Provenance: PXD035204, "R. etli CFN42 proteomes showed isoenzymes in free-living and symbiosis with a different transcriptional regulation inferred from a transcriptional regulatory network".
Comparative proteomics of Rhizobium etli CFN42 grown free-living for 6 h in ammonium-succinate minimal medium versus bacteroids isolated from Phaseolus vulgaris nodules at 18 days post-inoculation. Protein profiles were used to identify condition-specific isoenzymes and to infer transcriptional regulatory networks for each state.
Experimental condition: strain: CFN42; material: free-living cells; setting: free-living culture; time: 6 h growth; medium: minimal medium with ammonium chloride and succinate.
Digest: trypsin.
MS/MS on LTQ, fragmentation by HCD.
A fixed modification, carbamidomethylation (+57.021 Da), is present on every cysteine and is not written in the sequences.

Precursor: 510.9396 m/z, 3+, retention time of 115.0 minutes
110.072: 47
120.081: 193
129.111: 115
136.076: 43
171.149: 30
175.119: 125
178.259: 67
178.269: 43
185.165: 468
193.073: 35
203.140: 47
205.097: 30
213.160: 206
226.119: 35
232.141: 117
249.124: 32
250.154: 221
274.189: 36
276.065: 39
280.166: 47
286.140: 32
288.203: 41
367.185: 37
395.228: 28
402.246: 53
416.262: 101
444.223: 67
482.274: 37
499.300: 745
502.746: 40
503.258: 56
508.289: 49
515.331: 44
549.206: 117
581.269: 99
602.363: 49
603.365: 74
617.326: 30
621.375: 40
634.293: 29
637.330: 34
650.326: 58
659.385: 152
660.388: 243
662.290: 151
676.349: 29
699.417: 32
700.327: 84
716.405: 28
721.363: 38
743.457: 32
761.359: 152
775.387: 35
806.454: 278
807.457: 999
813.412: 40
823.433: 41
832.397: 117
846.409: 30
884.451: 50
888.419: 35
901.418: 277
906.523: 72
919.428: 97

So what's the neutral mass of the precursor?
1529.797 Da, the result of (m/z minus 1.00728) times 3.

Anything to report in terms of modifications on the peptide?
Yes, the peptide carries cyclisation to pyroglutamate on the N-terminus.

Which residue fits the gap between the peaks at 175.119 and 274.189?
Between the peaks lies a gap of 99.070, matching valine (V), for which the residue mass is 99.068.

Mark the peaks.
175.119  y1 +R
274.189  y2 +V
402.246  y3 +Q
499.300  y4 +P
250.154  y4(2+)
699.417  y6 +SI
549.206  b5
662.290  b6 +L
761.359  b7 +V
832.397  b8 +A
919.428  b9 +S
482.274  y4-17
901.418  b9-18
634.293  a6
110.072  immonium H

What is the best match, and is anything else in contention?
* [Gln->pyro-Glu]-QNDAHLVASIPQVR - confident, 99%
Looks chimeric with: RDLDEALAFAAEGR, charge 3, m/z 511.93; its peaks: y2 232.141, y5 503.258, y6 650.326, b6 700.327, y7 721.363, b7 813.412, b8 884.451